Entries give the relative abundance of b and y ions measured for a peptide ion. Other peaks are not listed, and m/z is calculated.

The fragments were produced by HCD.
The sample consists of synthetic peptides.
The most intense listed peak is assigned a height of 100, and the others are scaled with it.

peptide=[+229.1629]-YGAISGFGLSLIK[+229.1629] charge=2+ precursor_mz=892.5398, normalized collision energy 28
376.276 [100] (y1);
393.234 [39] (b1);
450.255 [17] (b2);
489.360 [39] (y2);
521.292 [49] (b3);
602.444 [20] (y3);
634.376 [71] (b4);
689.476 [35] (y4);
721.408 [33] (b5);
778.430 [18] (b6);
802.560 [8] (y5);
859.581 [37] (y6);
925.498 [29] (b7);
982.520 [11] (b8);
1006.650 [10] (y7);
1063.671 [26] (y8);
1095.604 [20] (b9);
1150.703 [49] (y9);
1182.636 [12] (b10);
1263.787 [17] (y10);
1295.720 [17] (b11);
1334.824 [5] (y11);
1391.846 [20] (y12);
1408.804 [27] (b12)

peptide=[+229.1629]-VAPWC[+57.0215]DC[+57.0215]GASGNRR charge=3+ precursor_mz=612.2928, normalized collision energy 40
175.119 [51] (y1);
251.646 [2] (y4^2);
295.162 [2] (y5^2);
329.239 [39] (b1);
330.680 [2] (y6^2);
331.220 [3] (y2);
359.191 [4] (y7^2);
400.276 [100] (b2);
439.206 [47] (y8^2);
496.720 [3] (y9^2);
497.328 [11] (b3);
502.284 [2] (y4);
576.735 [2] (y10^2);
589.316 [4] (y5);
660.354 [3] (y6);
669.775 [2] (y11^2);
683.408 [24] (b4);
717.375 [6] (y7);
718.301 [16] (y12^2);
753.820 [11] (y13^2);
830.880 [3] (b13^2);
843.438 [4] (b5);
877.406 [7] (y8);
958.465 [14] (b6);
992.433 [2] (y9);
1152.463 [2] (y10);
1246.555 [1] (b9);
1338.543 [1] (y11)

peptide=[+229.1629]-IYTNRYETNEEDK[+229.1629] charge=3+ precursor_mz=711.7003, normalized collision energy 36
246.155 [3] (y2^2);
343.254 [31] (b1);
376.276 [100] (y1);
439.258 [9] (b5^2);
491.303 [23] (y2);
506.318 [20] (b2);
585.311 [20] (b7^2);
607.365 [11] (b3);
620.345 [26] (y3);
635.835 [6] (b8^2);
692.857 [9] (b9^2);
721.408 [9] (b4);
749.388 [14] (y4);
757.378 [11] (b10^2);
814.392 [11] (y11^2);
821.899 [9] (b11^2);
863.431 [17] (y5);
879.413 [57] (b12^2);
895.923 [46] (y12^2);
964.478 [23] (y6);
1093.521 [11] (y7);
1169.615 [6] (b7);
1256.584 [11] (y8)

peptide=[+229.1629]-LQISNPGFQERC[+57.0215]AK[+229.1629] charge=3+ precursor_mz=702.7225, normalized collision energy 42
343.254 [89] (b1);
376.276 [49] (y1);
382.226 [12] (y4^2);
447.313 [27] (y2);
471.313 [100] (b2);
584.397 [27] (b3);
607.344 [34] (y3);
661.348 [18] (y9^2);
671.429 [30] (b4);
718.369 [6] (y10^2);
761.885 [5] (y11^2);
763.445 [3] (y4);
785.472 [43] (b5);
818.427 [5] (y12^2);
882.457 [4] (y13^2);
939.546 [10] (b7);
1020.546 [4] (y6);
1321.688 [12] (y9);
1522.763 [4] (y11)

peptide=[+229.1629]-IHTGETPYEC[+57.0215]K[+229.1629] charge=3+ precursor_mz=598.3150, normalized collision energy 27
240.660 [1] (b2^2);
268.657 [4] (y2^2);
291.184 [3] (b3^2);
319.695 [5] (b4^2);
333.178 [2] (y3^2);
343.254 [3] (b1);
376.276 [17] (y1);
384.216 [29] (b5^2);
414.710 [3] (y4^2);
434.740 [53] (b6^2);
463.236 [100] (y5^2);
480.313 [11] (b2);
483.266 [7] (b7^2);
513.760 [13] (y6^2);
536.306 [41] (y2);
564.798 [11] (b8^2);
581.361 [4] (b3);
629.319 [12] (b9^2);
638.382 [3] (b4);
665.349 [33] (y3);
709.335 [1] (b10^2);
767.425 [12] (b5);
828.412 [12] (y4);
868.473 [21] (b6);
925.465 [22] (y5);
1026.513 [1] (y6)

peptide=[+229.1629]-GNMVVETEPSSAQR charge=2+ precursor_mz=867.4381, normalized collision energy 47
175.119 [59] (y1);
287.192 [36] (b1);
303.178 [9] (y2);
374.215 [6] (y3);
401.235 [100] (b2);
461.247 [8] (y4);
532.275 [93] (b3);
548.279 [3] (y5);
631.344 [68] (b4);
645.331 [40] (y6);
730.412 [24] (b5);
774.374 [3] (y7);
859.455 [15] (b6);
875.422 [5] (y8);
960.502 [4] (b7);
1004.464 [2] (y9);
1089.545 [2] (b8);
1103.533 [4] (y10);
1202.601 [2] (y11)

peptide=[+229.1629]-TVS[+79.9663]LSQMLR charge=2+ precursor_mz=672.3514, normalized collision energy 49
175.119 [100] (y1);
288.203 [12] (y2);
331.218 [45] (b1);
419.243 [8] (y3);
430.286 [26] (b2);
547.302 [3] (y4);
634.334 [6] (y5);
747.418 [6] (y6)

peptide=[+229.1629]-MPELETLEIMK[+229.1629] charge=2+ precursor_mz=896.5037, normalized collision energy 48
361.211 [100] (b1);
376.276 [52] (y1);
458.263 [9] (b2);
507.316 [38] (y2);
587.306 [42] (b3);
620.400 [17] (y3);
700.390 [14] (b4);
749.443 [7] (y4);
829.433 [17] (b5);
862.527 [4] (y5);
930.480 [11] (b6);
963.575 [2] (y6);
1043.564 [3] (b7);
1172.607 [3] (b8)

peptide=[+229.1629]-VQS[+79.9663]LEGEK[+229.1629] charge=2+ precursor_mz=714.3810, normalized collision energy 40
329.239 [91] (b1);
376.276 [100] (y1);
457.297 [56] (b2);
505.318 [11] (y2);
562.340 [63] (y3);
691.382 [26] (y4);
804.466 [17] (y5)

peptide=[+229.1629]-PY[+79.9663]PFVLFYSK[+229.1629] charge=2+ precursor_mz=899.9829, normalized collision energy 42
327.223 [19] (b1);
376.276 [100] (y1);
463.308 [71] (y2);
570.253 [91] (b2);
626.371 [54] (y3);
773.440 [55] (y4);
886.524 [40] (y5);
913.442 [50] (b5);
985.592 [22] (y6);
1026.526 [23] (b6);
1132.660 [11] (y7);
1173.595 [16] (b7);
1229.713 [24] (y8)

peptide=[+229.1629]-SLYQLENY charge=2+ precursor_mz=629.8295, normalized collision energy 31
182.081 [13] (y1);
296.124 [14] (y2);
430.286 [24] (b2);
593.350 [49] (b3);
721.408 [100] (b4);
834.492 [37] (b5);
963.535 [36] (b6);
1077.578 [5] (b7)